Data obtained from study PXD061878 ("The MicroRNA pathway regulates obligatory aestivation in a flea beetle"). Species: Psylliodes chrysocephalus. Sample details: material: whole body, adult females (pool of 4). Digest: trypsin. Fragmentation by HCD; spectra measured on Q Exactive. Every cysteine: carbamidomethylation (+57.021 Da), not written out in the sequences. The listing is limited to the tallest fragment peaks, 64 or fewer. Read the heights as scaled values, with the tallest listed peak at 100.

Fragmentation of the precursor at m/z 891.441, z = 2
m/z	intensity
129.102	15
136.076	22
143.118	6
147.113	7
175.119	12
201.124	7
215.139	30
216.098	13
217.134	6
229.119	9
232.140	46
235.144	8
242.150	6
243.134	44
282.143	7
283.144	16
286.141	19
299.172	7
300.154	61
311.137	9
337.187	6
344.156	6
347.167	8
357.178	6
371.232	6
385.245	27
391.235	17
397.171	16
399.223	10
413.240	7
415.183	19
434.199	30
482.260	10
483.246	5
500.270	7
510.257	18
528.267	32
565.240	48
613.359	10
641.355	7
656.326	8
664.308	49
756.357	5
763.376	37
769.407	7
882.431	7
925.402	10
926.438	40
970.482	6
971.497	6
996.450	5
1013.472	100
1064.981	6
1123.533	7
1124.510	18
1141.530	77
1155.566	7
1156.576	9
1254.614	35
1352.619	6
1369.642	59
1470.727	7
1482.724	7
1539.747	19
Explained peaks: 175.119 (y1 +R), 232.140 (y2 +G), 347.167 (y3 +D), 434.199 (y4 +S), 565.240 (y5 +M), 664.308 (y6 +V), 763.376 (y7 +V), 926.438 (y8 +Y), 1013.472 (y9 +S), 1141.530 (y10 +Q), 1254.614 (y11 +L), 1369.642 (y12 +D), 1482.724 (y13 +L), 1539.747 (y14 +G), 243.134 (b2 +LE), 300.154 (b3 +G), 413.240 (b4 +L), 528.267 (b5 +D), 641.355 (b6 +L), 769.407 (b7 +Q), 996.450 (y9-NH3), 1124.510 (y10-NH3), 1352.619 (y12-NH3), 282.143 (b3-H2O), 510.257 (b5-H2O), 215.139 (a2), 385.245 (a4), 500.270 (a5), 613.359 (a6), 882.431 (precursor-H2O²⁺), 201.124 (internal-LD-CO), 216.098 (internal-QS), 229.119 (internal-LD), 242.150 (internal-LQ), 286.141 (internal-GLD), 357.178 (internal-DLQ), 399.223 (internal-GLDL), 415.183 (internal-EGLD), 136.076 (Imm-Y)
Best match: LEGLDLQSYVVMSDGR 99%
Modifications: none
Molecular formula: C76H124N20O27S
Calculated mass: 1780.8665 Da
Cleavages seen: 14 of 15
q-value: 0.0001
Protein: Nidogen (PSYICH_LOCUS5710, A0A9P0GBN4)
Position in protein: 324-339
Neutral mass: 1780.867 Da
Order taken from the database: L1-E2